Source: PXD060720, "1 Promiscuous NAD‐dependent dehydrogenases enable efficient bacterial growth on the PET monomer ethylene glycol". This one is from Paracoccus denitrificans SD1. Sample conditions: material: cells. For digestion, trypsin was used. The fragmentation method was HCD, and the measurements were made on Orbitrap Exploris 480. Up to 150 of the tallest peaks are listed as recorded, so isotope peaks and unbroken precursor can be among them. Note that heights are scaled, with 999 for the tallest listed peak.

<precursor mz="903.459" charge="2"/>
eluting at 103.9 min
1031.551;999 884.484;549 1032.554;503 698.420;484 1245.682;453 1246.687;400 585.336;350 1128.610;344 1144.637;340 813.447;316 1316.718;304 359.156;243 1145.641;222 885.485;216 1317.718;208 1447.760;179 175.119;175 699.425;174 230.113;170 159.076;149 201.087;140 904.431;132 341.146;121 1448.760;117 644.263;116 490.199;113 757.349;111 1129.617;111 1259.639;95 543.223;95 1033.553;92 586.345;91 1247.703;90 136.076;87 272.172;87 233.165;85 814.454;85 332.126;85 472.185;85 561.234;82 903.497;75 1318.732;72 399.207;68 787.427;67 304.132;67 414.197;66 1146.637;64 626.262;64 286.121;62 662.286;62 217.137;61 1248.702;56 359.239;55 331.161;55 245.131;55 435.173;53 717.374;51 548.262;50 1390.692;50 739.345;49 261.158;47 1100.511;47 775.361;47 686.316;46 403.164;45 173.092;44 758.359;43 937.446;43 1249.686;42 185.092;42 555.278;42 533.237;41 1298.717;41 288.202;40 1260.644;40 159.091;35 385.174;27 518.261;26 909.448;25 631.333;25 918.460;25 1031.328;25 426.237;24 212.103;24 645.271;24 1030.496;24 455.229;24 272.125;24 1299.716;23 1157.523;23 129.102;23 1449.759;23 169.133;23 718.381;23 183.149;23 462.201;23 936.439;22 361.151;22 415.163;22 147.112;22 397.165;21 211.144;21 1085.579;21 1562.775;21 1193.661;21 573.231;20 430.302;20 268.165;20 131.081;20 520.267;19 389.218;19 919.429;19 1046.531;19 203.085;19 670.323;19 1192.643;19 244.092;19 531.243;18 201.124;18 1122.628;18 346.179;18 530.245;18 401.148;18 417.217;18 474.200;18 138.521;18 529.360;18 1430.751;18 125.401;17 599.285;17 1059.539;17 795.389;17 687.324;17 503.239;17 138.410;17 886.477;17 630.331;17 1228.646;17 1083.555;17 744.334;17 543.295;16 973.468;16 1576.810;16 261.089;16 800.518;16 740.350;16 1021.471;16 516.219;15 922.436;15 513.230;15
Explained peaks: 175.119 y1 +R, 288.202 y2 +I, 359.239 y3 +A, 585.336 y5 +PE, 698.420 y6 +L, 813.447 y7 +D, 884.484 y8 +A, 1031.551 y9 +F, 1144.637 y10 +L, 1245.682 y11 +T, 1316.718 y12 +A, 1447.760 y13 +M, 1576.810 y14 +E, 159.076 b2 +SA, 230.113 b3 +A, 359.156 b4 +E, 490.199 b5 +M, 561.234 b6 +A, 662.286 b7 +T, 775.361 b8 +L, 922.436 b9 +F, 1228.646 y11-NH3, 1298.717 y12-H2O, 212.103 b3-H2O, 341.146 b4-H2O, 472.185 b5-H2O, 543.223 b6-H2O, 757.349 b8-H2O, 131.081 a2, 331.161 a4, 462.201 a5, 533.237 a6, 173.092 internal AT, 183.149 internal LP-CO, 201.087 internal AE, 203.085 internal MA, 211.144 internal LP, 233.165 internal LF-CO, 261.089 internal EM, 261.158 internal LF, 272.125 internal AAE, 286.121 internal MAT-H2O, 304.132 internal MAT, 332.126 internal AEM, 403.164 internal AAEM, 417.217 internal MATL, 699.425 y6 13C, 758.359 b8-H2O 13C, 814.454 y7 13C, 885.485 y8 13C, 1032.554 y9 13C, 1033.553 y9 13C2, 1145.641 y10 13C, 1146.637 y10 13C2, 1246.687 y11 13C, 1299.716 y12-H2O 13C, 1317.718 y12 13C, 1318.732 y12 13C2, 1448.760 y13 13C, 1449.759 y13 13C2
Best candidate: SAAEMATLFADLPEAIR
Estimated confidence: 0.99
Lower-ranked matches: nothing close
Mods: none
Elemental formula: C79H128N20O26S
Calculated mass: 1804.9029 Da
Neutral mass: 1804.903 Da